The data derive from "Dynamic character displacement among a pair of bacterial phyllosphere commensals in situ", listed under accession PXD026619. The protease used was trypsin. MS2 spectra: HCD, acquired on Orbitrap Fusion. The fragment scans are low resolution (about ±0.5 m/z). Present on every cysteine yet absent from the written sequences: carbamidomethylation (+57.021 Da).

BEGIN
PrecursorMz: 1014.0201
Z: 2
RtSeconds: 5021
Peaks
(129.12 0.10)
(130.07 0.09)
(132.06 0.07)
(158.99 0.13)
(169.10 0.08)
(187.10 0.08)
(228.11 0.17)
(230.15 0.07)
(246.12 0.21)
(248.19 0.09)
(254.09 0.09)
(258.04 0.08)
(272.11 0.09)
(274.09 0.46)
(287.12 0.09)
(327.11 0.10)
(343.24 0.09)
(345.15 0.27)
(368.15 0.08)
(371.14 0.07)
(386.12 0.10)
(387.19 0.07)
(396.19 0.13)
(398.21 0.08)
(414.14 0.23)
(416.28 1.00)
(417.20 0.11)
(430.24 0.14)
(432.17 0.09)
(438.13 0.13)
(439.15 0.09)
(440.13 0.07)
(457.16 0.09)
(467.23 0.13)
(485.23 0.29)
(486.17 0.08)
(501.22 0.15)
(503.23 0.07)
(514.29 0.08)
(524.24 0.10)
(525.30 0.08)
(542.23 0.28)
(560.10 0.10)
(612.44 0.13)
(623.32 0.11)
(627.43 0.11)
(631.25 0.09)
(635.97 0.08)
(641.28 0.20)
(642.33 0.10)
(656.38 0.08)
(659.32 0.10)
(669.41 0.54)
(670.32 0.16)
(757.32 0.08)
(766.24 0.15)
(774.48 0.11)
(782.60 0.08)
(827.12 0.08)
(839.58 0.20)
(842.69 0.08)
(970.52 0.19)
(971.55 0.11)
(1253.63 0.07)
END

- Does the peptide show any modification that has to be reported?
  No, nothing to report.

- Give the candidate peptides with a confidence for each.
  SWASAGVDPSVMGIGPVPATK
Certainty: 99%
Runners-up: n/a

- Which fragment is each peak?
  129.12,y1-H2O
158.99,imm W
230.15,y2-H2O
246.12,a2
248.19,y2
274.09,b2
327.11,b3-H2O
345.15,b3
398.21,y4-H2O
414.14,b4-H2O
416.28,y4
417.20,y4 M+1
432.17,b4
485.23,b5-H2O
486.17,b5-H2O M+1
503.23,b5
542.23,b6-H2O
612.44,y6
627.43,y13²⁺
631.25,a7
641.28,b7-H2O
642.33,b7-H2O M+1
659.32,b7
669.41,y7
670.32,y7 M+1
774.48,b8
782.60,y8
839.58,y9
970.52,y10
971.55,y10 M+1
1253.63,y13

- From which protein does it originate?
  Acetyl-CoA C-acetyltransferase (N4G62_02455, A0ABU5LLS4, Sphingomonas sanguinis), residues 276 to 296; the same sequence is also encoded elsewhere (other genes: 4).